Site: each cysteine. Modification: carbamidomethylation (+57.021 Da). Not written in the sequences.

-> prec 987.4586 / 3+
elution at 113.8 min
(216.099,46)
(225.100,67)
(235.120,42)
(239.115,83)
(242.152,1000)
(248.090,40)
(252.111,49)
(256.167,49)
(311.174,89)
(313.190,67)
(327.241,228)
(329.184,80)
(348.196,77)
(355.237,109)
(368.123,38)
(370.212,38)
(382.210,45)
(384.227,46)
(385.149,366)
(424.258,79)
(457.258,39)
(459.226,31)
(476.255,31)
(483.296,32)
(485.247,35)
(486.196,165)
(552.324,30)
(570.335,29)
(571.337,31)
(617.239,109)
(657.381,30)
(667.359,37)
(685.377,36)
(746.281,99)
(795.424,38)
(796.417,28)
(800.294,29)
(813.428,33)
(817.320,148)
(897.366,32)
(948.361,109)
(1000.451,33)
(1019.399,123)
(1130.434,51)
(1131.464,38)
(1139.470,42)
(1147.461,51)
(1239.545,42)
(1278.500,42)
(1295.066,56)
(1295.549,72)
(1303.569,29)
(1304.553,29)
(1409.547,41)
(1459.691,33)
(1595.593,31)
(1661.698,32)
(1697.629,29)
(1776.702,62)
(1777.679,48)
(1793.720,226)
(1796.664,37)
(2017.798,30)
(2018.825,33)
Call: VAAIQSIFISHPTGEMMQAMAEMTHND
Assignment confidence: 99%
Modifications: none
Chemical formula: C125H198N34O41S4
Mass error: +6.9 ppm
Explained intensity: 80%
Termini: one end was not made by the enzyme
Residues the ladder does not order: V1-A3, I7-I9, S10-H11, P12-T13, G14-E15, N26-D27
Assigned peaks: 248.09 (y(2)) | 385.15 (y(3)) | 486.20 (y(4)) | 617.24 (y(5)) | 746.28 (y(6)) | 817.32 (y(7)) | 948.36 (y(8)) | 1019.40 (y(9)) | 1147.46 (y(10)) | 1278.50 (y(11)) | 1409.55 (y(12)) | 1595.59 (y(14)) | 1793.72 (y(16)) | 897.37 (y(16)++) | 2017.80 (y(18)) | 1239.55 (y(22)++) | 1303.57 (y(23)++) | 242.15 (b(3)) | 355.24 (b(4)) | 483.30 (b(5)) | 570.34 (b(6)) | 368.12 (y(3)-NH3) | 800.29 (y(7)-NH3) | 1130.43 (y(10)-NH3) | 1295.07 (y(23)-NH3++) | 552.32 (b(6)-H2O) | 327.24 (a(4)) | 216.10 (internal QS) | 225.10 (internal SH) | 235.12 (internal HP) | 239.12 (internal TH) | 252.11 (internal HN) | 256.17 (internal AAI) | 311.17 (internal IQS-H2O) | 313.19 (internal AIQ) | 329.18 (internal IQS) | 348.20 (internal SIF) | 384.23 (internal AAIQ) | 476.26 (internal QSIF)

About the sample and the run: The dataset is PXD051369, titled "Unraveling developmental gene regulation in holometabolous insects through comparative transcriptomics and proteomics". Derived from Bombyx mori. The sample: material: whole animal; time: egg, freshly laid (white); stage: egg. The protease here was trypsin. Acquired on Orbitrap Exploris 480 with HCD.